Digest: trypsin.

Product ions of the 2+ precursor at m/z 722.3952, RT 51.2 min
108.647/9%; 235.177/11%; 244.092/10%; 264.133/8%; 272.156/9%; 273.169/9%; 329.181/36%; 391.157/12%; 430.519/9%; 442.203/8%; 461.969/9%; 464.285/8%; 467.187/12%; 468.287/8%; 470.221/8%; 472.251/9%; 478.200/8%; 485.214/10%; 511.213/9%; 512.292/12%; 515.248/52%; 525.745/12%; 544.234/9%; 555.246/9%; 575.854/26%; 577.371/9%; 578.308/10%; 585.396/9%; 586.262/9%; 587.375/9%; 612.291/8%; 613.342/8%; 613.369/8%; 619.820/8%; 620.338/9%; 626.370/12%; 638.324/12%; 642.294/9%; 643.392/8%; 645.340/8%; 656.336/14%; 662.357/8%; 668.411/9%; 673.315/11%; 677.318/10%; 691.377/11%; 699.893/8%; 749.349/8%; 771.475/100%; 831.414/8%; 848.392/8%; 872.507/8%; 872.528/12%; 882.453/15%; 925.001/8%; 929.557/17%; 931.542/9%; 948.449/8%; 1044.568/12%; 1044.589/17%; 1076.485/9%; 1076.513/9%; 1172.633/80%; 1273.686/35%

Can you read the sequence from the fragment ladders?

Neutral precursor mass: 1442.776 Da, from m/z 722.3952 at charge 2+.

y series, reading in from the C-terminus, initial value water plus a proton (19.018):
y? 577.371: +558.353 = a gap, not read here
y? 771.475: +194.104 = a mass that would fit P + P
y? 872.528: +101.053 = T
y? 929.557: +57.029 = G
y? 1044.568: +115.011 = D
y? 1172.633: +128.065 = a gap that fits Q, or A + G (order open)
y? 1273.686: +101.053 = T
Spacing between the final y ion and MH+: 170.10 = L/I with the terminal +57.02

b series, read from the N-terminus, starting from a proton (1.007):
b? 272.156: +271.149 = a gap, not read here
b? 329.181: +57.025 = G
b? 515.248: +186.067 = a gap that fits W, or A + D, or E + G (order open)
b? 673.315: +158.067 = a gap that fits A + S, or G + T (order open)

Across the two ladders, b 329.181 to the complement of y 1044.568: 71.04 = A

These steps get as far as (+57.02)-LTGADGT{194.104}{558.353}, leaving the gaps open. Leu and Ile weigh the same, so both are written L.

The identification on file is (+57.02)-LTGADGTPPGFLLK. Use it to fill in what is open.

Gap 194.104 -> PP (194.106)
Gap 558.353 -> GFLLK (558.353)
Total: 1442.777 Da calculated, 1442.776 Da from the precursor.

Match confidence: 90%
Peak annotations: 244.092 [int GAD]; 272.156 [b2]; 329.181 [b3]; 515.248 [b5]; 577.371 [y5]; 578.308 [y12-NH3^2+]; 673.315 [b7]; 771.475 [y7]; 872.528 [y8]; 929.557 [y9]; 1044.568 [y10]; 1172.633 [y12]; 1273.686 [y13]